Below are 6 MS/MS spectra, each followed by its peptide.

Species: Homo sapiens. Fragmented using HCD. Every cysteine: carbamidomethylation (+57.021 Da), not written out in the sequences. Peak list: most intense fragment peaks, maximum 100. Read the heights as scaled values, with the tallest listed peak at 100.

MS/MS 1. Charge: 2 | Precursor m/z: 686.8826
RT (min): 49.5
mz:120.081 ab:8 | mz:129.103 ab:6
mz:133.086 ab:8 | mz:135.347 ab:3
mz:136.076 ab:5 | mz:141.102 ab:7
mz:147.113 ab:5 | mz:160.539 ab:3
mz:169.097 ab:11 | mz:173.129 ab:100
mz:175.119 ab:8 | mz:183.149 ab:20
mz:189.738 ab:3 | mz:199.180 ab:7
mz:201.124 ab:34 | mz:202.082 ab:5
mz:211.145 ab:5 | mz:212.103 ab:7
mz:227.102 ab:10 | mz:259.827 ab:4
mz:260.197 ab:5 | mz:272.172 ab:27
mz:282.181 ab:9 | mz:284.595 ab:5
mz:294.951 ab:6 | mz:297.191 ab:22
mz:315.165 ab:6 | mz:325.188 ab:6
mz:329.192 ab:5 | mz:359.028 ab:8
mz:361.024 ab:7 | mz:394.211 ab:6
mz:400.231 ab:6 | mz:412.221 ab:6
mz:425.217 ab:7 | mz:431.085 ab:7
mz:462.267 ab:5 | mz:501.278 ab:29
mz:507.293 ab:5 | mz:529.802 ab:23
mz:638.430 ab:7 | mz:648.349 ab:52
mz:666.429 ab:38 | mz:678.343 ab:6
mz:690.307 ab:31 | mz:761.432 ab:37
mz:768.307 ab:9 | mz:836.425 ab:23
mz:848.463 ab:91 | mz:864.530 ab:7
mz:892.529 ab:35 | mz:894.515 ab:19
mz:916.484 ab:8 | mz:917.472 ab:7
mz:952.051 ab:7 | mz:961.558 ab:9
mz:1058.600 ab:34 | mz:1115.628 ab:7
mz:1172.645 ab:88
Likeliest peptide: TVGGPISLFTQPR
ID confidence: secure
Other candidates: none in contention
Bonds covered: 11 of 12
Identified fragments:
* 175.119 = y1+ +R
* 272.172 = y2+ +P
* 400.231 = y3+ +Q
* 501.278 = y4+ +T
* 648.349 = y5+ +F
* 761.432 = y6+ +L
* 848.463 = y7+ +S
* 961.558 = y8+ +I
* 1058.600 = y9+ +P
* 529.802 = y9++
* 1115.628 = y10+ +G
* 1172.645 = y11+ +G
* 201.124 = b2+ +TV
* 315.165 = b4+ +GG
* 412.221 = b5+ +P
* 394.211 = b5-H2O+
* 507.293 = b6-H2O+
* 173.129 = a2+
* 183.149 = internal PI-CO
* 211.145 = internal PI
* 212.103 = internal GGP
* 325.188 = internal GGPI
* 120.081 = F immonium

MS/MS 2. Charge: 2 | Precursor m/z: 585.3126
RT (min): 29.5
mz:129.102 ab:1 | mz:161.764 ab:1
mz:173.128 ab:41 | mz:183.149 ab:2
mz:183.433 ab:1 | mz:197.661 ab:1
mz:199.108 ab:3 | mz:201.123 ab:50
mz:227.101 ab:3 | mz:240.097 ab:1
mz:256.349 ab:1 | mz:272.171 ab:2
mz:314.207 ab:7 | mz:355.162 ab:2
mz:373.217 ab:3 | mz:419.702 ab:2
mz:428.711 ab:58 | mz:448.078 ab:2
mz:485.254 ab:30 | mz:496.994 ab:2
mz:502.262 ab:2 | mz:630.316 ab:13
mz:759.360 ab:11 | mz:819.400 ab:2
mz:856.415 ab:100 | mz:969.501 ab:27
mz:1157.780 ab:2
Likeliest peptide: TVLPEQETPR
ID confidence: secure
Other candidates: none in contention
Bonds covered: 7 of 9
Identified fragments:
* 272.171 = y2+ +PR
* 373.217 = y3+ +T
* 502.262 = y4+ +E
* 630.316 = y5+ +Q
* 759.360 = y6+ +E
* 856.415 = y7+ +P
* 428.711 = y7++
* 969.501 = y8+ +L
* 485.254 = y8++
* 201.123 = b2+ +TV
* 314.207 = b3+ +L
* 419.702 = y7-H2O++
* 173.128 = a2+
* 199.108 = internal TP
* 227.101 = internal PE
* 355.162 = internal PEQ

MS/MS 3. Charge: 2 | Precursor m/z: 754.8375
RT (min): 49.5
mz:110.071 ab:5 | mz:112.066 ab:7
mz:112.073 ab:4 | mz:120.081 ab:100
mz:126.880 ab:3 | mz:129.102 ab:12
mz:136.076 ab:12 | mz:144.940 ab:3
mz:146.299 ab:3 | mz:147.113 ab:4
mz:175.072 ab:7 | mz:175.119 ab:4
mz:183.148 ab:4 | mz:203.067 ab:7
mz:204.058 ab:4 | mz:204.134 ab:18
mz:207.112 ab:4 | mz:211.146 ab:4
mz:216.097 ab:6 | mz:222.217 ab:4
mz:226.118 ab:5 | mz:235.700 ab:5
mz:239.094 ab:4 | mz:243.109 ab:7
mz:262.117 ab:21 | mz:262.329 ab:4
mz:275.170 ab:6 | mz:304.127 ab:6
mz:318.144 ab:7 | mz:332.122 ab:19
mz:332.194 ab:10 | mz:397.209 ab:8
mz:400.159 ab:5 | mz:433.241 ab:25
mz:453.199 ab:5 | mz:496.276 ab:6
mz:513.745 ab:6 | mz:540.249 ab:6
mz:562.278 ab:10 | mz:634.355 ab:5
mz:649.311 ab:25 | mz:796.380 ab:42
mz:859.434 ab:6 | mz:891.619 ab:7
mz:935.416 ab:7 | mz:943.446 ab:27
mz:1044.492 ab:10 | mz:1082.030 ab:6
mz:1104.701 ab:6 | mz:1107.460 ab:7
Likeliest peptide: DSFNTFFSETGAGK picked at isotope +1
ID confidence: probable
Other candidates: none in contention
Bonds covered: 11 of 13
Identified fragments:
* 147.113 = y1+ +K
* 204.134 = y2+ +G
* 275.170 = y3+ +A
* 332.194 = y4+ +G
* 433.241 = y5+ +T
* 562.278 = y6+ +E
* 649.311 = y7+ +S
* 796.380 = y8+ +F
* 943.446 = y9+ +F
* 1044.492 = y10+ +T
* 203.067 = b2+ +DS
* 129.102 = y1-H2O+
* 513.745 = y10-H2O++
* 332.122 = b3-H2O+
* 175.072 = a2+
* 216.097 = internal NT
* 262.117 = internal FN
* 120.081 = F immonium

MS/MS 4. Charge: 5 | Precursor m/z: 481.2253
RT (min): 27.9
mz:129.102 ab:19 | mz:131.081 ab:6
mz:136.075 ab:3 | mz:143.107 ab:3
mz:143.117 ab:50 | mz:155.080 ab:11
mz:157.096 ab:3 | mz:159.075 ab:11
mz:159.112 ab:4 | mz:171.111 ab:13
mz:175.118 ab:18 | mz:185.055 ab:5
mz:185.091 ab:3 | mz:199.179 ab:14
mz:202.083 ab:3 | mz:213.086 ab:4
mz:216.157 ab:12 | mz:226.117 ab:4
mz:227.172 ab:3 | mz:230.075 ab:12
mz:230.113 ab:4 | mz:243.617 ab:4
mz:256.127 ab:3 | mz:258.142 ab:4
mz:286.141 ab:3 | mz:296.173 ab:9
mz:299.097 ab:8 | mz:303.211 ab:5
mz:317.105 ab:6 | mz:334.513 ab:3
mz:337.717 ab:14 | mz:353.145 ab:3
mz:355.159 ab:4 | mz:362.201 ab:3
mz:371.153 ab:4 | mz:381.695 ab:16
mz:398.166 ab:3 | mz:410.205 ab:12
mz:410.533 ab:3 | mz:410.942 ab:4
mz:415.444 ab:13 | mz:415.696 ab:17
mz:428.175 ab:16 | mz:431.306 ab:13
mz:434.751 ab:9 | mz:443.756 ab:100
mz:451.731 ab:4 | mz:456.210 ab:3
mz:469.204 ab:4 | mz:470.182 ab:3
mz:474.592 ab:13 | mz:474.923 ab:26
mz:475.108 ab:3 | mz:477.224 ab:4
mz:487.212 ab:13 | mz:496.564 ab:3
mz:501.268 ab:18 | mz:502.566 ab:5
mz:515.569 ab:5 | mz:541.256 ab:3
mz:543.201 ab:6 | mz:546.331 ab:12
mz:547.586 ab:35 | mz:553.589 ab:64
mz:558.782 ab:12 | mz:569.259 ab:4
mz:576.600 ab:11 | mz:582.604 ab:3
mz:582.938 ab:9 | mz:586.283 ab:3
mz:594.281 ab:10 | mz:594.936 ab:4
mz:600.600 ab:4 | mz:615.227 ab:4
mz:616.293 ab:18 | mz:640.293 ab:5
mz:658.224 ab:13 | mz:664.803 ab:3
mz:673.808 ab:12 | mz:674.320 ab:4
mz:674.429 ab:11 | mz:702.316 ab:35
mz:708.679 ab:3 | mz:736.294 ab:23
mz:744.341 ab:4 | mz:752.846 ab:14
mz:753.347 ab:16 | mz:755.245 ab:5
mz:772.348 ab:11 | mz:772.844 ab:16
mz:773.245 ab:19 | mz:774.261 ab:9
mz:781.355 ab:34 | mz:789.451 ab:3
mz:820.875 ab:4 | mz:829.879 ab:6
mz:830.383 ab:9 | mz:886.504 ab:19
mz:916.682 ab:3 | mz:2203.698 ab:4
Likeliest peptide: GLDNSVASPGTGDDDDPDKDKKR
ID confidence: secure
Other candidates: none in contention
Bonds covered: 20 of 22
Identified fragments:
* 175.118 = y1+ +R
* 303.211 = y2+ +K
* 431.306 = y3+ +K
* 216.157 = y3++
* 546.331 = y4+ +D
* 674.429 = y5+ +K
* 337.717 = y5++
* 789.451 = y6+ +D
* 886.504 = y7+ +P
* 443.756 = y7++
* 296.173 = y7+++
* 501.268 = y8++ +D
* 334.513 = y8+++
* 558.782 = y9++ +D
* 616.293 = y10++ +D
* 673.808 = y11++ +D
* 702.316 = y12++ +G
* 752.846 = y13++ +T
* 781.355 = y14++ +G
* 829.879 = y15++ +P
* 553.589 = y15+++
* 582.604 = y16+++ +S
* 171.111 = b2+ +GL
* 286.141 = b3+ +D
* 487.212 = b5+ +NS
* 586.283 = b6+ +V
* 744.341 = b8+ +AS
* 434.751 = y7-H2O++
* 664.803 = y11-H2O++
* 772.348 = y14-H2O++
* 772.844 = y14-NH3++
* 820.875 = y15-H2O++
* 469.204 = b5-H2O+
* 470.182 = b5-NH3+
* 569.259 = b6-NH3+
* 640.293 = b7-NH3+
* 143.117 = a2+
* 258.142 = a3+
* 131.081 = internal AS-CO
* 155.080 = internal PG
* 157.096 = internal SP-CO
* 159.075 = internal AS
* 185.091 = internal SP
* 213.086 = internal DP
* 230.075 = internal DN
* 256.127 = internal ASP
* 299.097 = internal DNS-H2O
* 317.105 = internal DNS
* 428.175 = internal PGTGD
* 543.201 = internal PGTGDD
* 753.347 = y13++ isotope
* 830.383 = y15++ isotope

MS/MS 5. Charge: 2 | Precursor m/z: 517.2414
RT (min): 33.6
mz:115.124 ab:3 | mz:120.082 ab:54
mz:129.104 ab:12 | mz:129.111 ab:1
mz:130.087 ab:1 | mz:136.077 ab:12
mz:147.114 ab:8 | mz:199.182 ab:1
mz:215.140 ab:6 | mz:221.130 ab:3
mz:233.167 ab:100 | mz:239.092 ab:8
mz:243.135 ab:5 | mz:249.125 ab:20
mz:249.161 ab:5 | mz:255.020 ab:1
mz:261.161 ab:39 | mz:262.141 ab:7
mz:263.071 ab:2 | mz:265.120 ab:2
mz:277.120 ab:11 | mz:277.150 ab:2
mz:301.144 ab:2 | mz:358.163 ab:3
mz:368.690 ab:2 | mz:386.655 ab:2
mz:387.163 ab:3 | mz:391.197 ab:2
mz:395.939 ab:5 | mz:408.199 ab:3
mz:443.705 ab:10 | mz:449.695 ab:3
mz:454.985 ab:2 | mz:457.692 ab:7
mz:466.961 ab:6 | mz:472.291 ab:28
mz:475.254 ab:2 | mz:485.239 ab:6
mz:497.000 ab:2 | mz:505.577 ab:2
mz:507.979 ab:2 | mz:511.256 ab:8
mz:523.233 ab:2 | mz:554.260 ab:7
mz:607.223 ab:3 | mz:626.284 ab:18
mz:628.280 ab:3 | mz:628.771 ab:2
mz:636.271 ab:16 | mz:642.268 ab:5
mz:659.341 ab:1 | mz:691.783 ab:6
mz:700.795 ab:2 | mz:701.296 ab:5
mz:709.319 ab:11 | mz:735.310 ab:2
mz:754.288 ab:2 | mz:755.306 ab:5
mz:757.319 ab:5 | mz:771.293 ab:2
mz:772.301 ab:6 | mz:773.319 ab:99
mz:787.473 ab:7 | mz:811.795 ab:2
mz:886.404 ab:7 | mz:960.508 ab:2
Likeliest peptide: FIM(ox)DSYNK
ID confidence: secure
Other candidates: none in contention
Bonds covered: 6 of 7
Identified fragments:
* 147.114 = y1+ +K
* 511.256 = y4+ +SYN
* 626.284 = y5+ +D
* 387.163 = y6++ +M(ox)
* 886.404 = y7+ +I
* 443.705 = y7++
* 261.161 = b2+ +FI
* 408.199 = b3+ +M(ox)
* 773.319 = b6+ +DSY
* 129.104 = y1-H2O+
* 130.087 = y1-NH3+
* 709.319 = y6-CH4SO+
* 755.306 = b6-H2O+
* 233.167 = a2+
* 485.239 = precursor-CH4SO++
* 263.071 = internal M(ox)D
* 120.082 = F immonium
* 136.077 = Y immonium

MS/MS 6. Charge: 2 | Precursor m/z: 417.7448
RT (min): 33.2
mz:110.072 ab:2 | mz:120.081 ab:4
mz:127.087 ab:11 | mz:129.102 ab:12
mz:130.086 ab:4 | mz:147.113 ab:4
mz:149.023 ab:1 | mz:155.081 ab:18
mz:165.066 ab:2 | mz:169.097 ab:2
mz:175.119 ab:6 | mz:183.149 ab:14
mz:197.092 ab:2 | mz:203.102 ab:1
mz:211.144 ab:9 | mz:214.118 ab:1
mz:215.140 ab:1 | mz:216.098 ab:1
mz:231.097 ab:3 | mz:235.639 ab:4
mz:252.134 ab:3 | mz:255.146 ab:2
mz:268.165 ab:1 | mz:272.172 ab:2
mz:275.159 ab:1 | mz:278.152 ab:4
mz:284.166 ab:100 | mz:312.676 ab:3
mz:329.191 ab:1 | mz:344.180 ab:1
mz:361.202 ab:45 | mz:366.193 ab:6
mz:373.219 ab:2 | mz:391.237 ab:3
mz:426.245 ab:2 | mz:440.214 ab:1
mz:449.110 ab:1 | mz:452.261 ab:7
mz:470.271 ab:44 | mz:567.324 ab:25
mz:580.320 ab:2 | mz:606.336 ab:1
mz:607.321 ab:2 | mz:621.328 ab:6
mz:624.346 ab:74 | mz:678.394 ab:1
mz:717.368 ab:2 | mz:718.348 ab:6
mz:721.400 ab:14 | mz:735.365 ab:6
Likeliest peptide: LPGPPTPR
ID confidence: secure
Other candidates: none in contention
Bonds covered: 7 of 7
Identified fragments:
* 175.119 = y1+ +R
* 272.172 = y2+ +P
* 373.219 = y3+ +T
* 470.271 = y4+ +P
* 235.639 = y4++
* 567.324 = y5+ +P
* 284.166 = y5++
* 624.346 = y6+ +G
* 312.676 = y6++
* 721.400 = y7+ +P
* 361.202 = y7++
* 211.144 = b2+ +LP
* 268.165 = b3+ +G
* 255.146 = y2-NH3+
* 452.261 = y4-H2O+
* 275.159 = y5-H2O++
* 606.336 = y6-H2O+
* 607.321 = y6-NH3+
* 183.149 = a2+
* 127.087 = internal PG-CO
* 155.081 = internal PG
* 252.134 = internal PGP